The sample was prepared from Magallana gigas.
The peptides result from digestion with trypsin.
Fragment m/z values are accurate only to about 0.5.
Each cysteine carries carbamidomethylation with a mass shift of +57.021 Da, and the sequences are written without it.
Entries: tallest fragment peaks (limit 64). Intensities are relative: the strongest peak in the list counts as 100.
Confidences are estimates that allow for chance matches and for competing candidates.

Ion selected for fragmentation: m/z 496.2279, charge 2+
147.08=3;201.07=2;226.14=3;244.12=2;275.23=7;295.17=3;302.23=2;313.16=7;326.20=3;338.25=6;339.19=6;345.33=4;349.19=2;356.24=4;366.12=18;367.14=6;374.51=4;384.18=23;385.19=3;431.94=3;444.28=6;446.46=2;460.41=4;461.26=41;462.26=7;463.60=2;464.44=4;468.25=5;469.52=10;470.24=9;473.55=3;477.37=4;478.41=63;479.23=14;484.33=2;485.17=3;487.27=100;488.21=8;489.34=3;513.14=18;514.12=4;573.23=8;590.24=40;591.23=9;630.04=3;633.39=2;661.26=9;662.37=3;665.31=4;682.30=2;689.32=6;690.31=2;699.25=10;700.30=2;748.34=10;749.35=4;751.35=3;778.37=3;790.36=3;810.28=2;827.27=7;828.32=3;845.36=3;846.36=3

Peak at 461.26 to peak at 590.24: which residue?
The observed gap, 128.98, agrees with the residue mass of glutamate (E), 129.04.

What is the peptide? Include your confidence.
ENSAEWQK
Posterior probability: 99%

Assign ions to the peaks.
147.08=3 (y1);201.07=2 (none);226.14=3 (b2-H2O);244.12=2 (b2);275.23=7 (y2);295.17=3 (none);302.23=2 (none);313.16=7 (b3-H2O);326.20=3 (none);338.25=6 (none);339.19=6 (none);345.33=4 (none);349.19=2 (none);356.24=4 (none);366.12=18 (y6-H2O++ or y6-NH3++);367.14=6 (none);374.51=4 (none);384.18=23 (b4-H2O);385.19=3 (none);431.94=3 (none);444.28=6 (y3-NH3);446.46=2 (none);460.41=4 (none);461.26=41 (y3);462.26=7 (y3 13C);463.60=2 (none);464.44=4 (none);468.25=5 (none);469.52=10 (none);470.24=9 (none);473.55=3 (none);477.37=4 (none);478.41=63 (none);479.23=14 (none);484.33=2 (none);485.17=3 (none);487.27=100 (p-H2O++);488.21=8 (none);489.34=3 (none);513.14=18 (b5-H2O);514.12=4 (none);573.23=8 (y4-NH3);590.24=40 (y4);591.23=9 (y4 13C);630.04=3 (none);633.39=2 (none);661.26=9 (y5);662.37=3 (y5 13C);665.31=4 (none);682.30=2 (none);689.32=6 (a6);690.31=2 (none);699.25=10 (b6-H2O);700.30=2 (none);748.34=10 (y6);749.35=4 (y6 13C);751.35=3 (none);778.37=3 (none);790.36=3 (none);810.28=2 (none);827.27=7 (b7-H2O);828.32=3 (none);845.36=3 (none);846.36=3 (none)

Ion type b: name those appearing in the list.
b2.